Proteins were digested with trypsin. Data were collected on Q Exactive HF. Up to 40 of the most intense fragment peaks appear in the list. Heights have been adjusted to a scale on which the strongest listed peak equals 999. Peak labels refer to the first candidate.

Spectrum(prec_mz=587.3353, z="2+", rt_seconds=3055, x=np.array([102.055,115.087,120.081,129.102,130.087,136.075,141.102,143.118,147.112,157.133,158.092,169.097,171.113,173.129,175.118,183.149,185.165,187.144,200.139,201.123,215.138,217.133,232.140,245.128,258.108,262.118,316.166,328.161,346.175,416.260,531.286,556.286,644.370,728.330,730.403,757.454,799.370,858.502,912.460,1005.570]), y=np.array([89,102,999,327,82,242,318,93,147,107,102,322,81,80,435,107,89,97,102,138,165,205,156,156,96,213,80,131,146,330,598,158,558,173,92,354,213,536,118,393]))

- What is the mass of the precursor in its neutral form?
  That works out to 1172.656 Da: (m/z − 1.00728) × 2.

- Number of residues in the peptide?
  A total of 11 residues.

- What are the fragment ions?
  y_1 +R (175.118), y_2 +G (232.140), y_5 +GLE (531.286), y_6 +L (644.370), y_7 +L (757.454), y_8 +T (858.502), y_9 +F (1005.570), b_2 +AP (169.097), b_3 +F (316.166), y_1-NH3 (158.092), a_2 (141.102), internal LG-CO (143.118), internal LG (171.113), internal TL-CO (187.144), internal TL (215.138), internal PF-CO (217.133), internal PF (245.128), internal PFT (346.175), immonium E (102.055), immonium F (120.081)

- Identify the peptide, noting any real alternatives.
  APFTLLGLEGR
Chance of being right: 99%